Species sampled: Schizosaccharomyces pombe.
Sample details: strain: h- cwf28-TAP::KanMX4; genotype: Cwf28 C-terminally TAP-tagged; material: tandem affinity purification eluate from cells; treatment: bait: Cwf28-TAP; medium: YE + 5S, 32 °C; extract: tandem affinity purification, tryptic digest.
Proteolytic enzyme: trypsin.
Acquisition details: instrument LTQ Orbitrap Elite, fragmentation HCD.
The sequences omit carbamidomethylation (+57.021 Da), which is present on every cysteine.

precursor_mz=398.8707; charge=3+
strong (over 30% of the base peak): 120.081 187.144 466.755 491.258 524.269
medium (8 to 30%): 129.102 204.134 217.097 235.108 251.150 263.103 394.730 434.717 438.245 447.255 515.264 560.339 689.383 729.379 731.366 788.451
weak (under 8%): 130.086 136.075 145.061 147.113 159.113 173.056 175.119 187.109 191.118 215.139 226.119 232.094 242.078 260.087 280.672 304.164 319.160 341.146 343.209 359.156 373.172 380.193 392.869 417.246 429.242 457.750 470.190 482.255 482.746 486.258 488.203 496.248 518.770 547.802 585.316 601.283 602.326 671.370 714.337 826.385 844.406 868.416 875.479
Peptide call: FDGSVEIKDGK
Confidence: 0.99
PTMs: none | Calculated mass: 1193.5928 Da | Backbone bonds with an ion: 10 of 10 | Source protein: Glyceraldehyde-3-phosphate dehydrogenase 1 (tdh1, P78958) | Position in protein: 56-66 | Precursor neutral mass: 1193.590 Da | Residues whose order the peaks leave open: none
Matched peaks: F immonium (120.081); y1-H2O (129.102); y1-NH3 (130.086); internal GS (145.061); y1 (147.113); internal DG (173.056); y2-NH3 (187.109); y2 (204.134); a2 (235.108); internal DGS-H2O (242.078); internal DGS (260.087); b2 (263.103); y5^2 (280.672); y3 (319.160); internal DGSV (359.156); internal GSVE (373.172); p-H2O^3 (392.869); y7^2 (394.730); y4-H2O (429.242); y8^2 (438.245); y4 (447.255); y9-H2O^2 (457.750); y9^2 (466.755); internal EIKD (486.258); y10-H2O^2 (515.264); y10^2 (524.269); y5 (560.339); y6-H2O (671.370); y6 (689.383); y7 (788.451); y8 (875.479)